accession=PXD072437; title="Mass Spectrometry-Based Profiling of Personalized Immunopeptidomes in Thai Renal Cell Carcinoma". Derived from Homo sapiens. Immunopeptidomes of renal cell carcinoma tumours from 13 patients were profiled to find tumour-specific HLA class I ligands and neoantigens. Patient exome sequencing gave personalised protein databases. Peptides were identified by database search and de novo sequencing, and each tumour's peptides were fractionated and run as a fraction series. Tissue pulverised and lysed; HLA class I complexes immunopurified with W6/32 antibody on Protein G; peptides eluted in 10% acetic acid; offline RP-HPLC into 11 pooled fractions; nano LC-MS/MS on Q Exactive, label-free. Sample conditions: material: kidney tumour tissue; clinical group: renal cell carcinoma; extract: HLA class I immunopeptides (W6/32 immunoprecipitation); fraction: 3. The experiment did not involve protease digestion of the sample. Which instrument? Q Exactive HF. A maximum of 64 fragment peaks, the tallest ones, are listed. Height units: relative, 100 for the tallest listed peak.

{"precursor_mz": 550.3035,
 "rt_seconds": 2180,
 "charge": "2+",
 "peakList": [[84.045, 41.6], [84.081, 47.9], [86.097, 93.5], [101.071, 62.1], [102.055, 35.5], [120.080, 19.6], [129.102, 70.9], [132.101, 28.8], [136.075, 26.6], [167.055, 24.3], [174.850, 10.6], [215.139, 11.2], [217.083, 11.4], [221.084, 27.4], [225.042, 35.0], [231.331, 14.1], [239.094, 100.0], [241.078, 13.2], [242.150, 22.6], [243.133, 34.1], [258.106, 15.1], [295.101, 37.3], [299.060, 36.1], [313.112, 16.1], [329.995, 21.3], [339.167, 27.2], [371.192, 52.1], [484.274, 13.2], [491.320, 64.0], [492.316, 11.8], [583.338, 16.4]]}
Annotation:
m/z 132.101: y1 +L
m/z 243.133: b2 +LE
m/z 371.192: b3 +Q
m/z 484.274: b4 +L
m/z 583.338: b5 +V
m/z 242.150: y2-H2O
m/z 215.139: a2
m/z 84.045: imm. E-H2O
m/z 86.097: imm. L/I
m/z 101.071: imm. Q
m/z 102.055: imm. E
Peptide candidates:
1. LEQLVQEQL - 0.98
Modified residues: none
Calculated mass: 1098.5921 Da
Precursor error: +0.3 ppm
Bond coverage: 5 of 8
From protein: Bcl-2-like protein 12 (BCL2L12, Q9HB09)
Position in protein: 98-106
Order not shown by the fragments: L1-E2, Q6-Q8